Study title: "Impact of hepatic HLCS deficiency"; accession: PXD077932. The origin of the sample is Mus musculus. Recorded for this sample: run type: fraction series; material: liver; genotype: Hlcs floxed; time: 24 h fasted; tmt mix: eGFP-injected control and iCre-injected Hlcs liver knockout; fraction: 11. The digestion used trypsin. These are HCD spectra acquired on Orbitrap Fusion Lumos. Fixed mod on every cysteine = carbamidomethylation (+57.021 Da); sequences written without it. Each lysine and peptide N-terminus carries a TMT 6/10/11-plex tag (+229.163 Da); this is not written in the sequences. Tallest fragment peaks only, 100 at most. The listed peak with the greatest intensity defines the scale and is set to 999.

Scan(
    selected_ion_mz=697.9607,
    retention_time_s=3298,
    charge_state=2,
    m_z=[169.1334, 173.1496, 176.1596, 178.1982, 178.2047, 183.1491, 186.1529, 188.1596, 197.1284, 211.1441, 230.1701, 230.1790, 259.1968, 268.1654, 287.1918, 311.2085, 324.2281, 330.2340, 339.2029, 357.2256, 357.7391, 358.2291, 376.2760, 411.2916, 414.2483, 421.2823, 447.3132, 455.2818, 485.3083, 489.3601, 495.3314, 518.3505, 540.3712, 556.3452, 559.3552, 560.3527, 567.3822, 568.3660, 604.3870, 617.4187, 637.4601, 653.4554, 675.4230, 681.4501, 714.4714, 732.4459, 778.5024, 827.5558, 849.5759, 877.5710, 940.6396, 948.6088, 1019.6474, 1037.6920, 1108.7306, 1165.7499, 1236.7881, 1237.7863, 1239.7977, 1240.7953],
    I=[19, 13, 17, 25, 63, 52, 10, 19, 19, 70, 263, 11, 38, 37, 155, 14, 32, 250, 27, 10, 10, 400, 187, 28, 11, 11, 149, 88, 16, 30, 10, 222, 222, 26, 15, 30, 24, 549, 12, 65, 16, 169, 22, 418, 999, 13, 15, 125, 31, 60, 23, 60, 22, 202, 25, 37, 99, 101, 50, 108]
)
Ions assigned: y1 +K = 376.28 | y2 +A = 447.31 | y3 +A = 518.35 | y4 +V = 617.42 | y5 +P = 714.47 | y5++ = 357.74 | y6 +I = 827.56 | y7 +I = 940.64 | y8 +P = 1037.69 | y9 +A = 1108.73 | b1 +G = 287.19 | b2 +A = 358.23 | b3 +P = 455.28 | b4 +I = 568.37 | b5 +I = 681.45 | b6 +P = 778.50 | b7 +V = 877.57 | b8 +A = 948.61 | b9 +A = 1019.65 | a1 = 259.20 | a2 = 330.23 | a4 = 540.37 | a5 = 653.46 | a7 = 849.58 | int. PV-CO = 169.13 | int. PI-CO = 183.15 | int. PV = 197.13 | int. PI = 211.14 | int. PVA = 268.17 | int. PII = 324.23 | int. PVAA = 339.20 | int. PIIP = 421.28 | whole tag = 230.17
Call: GAPIIPVAAK (99%)
PTMs: only the fixed ones
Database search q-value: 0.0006
From protein: Selenocysteine-specific elongation factor (Eefsec, Q9JHW4)
Taxon: Mus musculus
Order not fixed by the main ion series: none